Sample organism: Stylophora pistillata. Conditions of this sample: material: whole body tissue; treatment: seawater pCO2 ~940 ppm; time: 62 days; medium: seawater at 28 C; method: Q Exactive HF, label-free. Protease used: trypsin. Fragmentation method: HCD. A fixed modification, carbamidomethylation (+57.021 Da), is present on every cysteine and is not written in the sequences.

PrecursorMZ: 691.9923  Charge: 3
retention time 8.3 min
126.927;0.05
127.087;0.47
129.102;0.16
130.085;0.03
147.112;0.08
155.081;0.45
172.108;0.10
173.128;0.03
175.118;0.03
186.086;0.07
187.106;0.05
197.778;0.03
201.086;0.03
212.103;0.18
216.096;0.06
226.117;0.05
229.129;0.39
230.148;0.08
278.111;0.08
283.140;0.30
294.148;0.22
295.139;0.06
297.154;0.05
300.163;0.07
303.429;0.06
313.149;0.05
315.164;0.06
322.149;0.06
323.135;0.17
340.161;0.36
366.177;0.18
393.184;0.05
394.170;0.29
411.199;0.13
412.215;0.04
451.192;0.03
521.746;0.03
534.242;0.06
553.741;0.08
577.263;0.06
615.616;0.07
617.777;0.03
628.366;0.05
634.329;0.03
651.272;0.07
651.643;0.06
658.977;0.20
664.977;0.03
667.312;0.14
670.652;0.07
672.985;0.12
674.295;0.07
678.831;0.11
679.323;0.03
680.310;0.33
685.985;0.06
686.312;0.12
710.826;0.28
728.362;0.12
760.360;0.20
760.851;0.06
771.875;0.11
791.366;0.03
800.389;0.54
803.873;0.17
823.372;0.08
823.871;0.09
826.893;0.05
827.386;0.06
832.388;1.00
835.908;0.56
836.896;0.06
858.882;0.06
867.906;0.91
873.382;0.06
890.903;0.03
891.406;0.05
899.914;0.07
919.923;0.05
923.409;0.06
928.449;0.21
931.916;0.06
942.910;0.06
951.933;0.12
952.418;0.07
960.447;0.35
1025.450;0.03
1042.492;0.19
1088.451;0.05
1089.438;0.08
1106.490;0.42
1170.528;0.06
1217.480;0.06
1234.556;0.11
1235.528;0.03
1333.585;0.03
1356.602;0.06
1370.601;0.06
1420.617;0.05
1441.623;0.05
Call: GPGQAGSVSVQPSRDNNEM[Oxidation]K - 0.99
Modified residues: oxidation on M19; Elemental formula: C82H136N28O33S; Mass error: +0.3 ppm; Bonds covered: 14 of 19; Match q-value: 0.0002; Protein: DAZ-associated protein 1 (dazap1, A0A2B4S5S3)
Explained peaks:
- y15++, 832.39
- y16++, 867.91
- y16-CH4SO++, 835.91
- y15-CH4SO++, 800.39
- a2, 127.09
- b2, 155.08
- y9, 1106.49
- b4, 340.16
- y18++, 960.45
- int PGQ, 283.14
- b5-NH3, 394.17
- y12++, 710.83
- y2, 294.15
- y18-CH4SO++, 928.45
- y13++, 760.36
- y9-CH4SO, 1042.49
- b3, 212.10
- y14++, 803.87
- b4-NH3, 323.14
- y1-H2O, 129.10
- y11++, 667.31
- b5, 411.20
- y13-CH4SO++, 728.36
- y19+++, 672.99
- precursor-NH3+++, 686.31
- y18-NH3++, 951.93
- y14-CH4SO++, 771.88
- y12-CH4SO++, 678.83
- y10, 1234.56
- y15-NH3++, 823.87
- y1, 147.11
- y2-CH4SO, 230.15
- int GQ, 186.09
- y5, 651.27
- int QPS-H2O, 295.14
- b4-H2O, 322.15
- int AGS, 216.10
- precursor-H2O+++, 685.99
- b16-NH3++, 760.85
- int SVQ, 315.16
- int QP, 226.12
- int SV, 187.11
- b5-H2O, 393.18
- int QPS, 313.15
- int SVQ-H2O, 297.15
- b6-NH3, 451.19
- y1-NH3, 130.09
- y10++, 617.78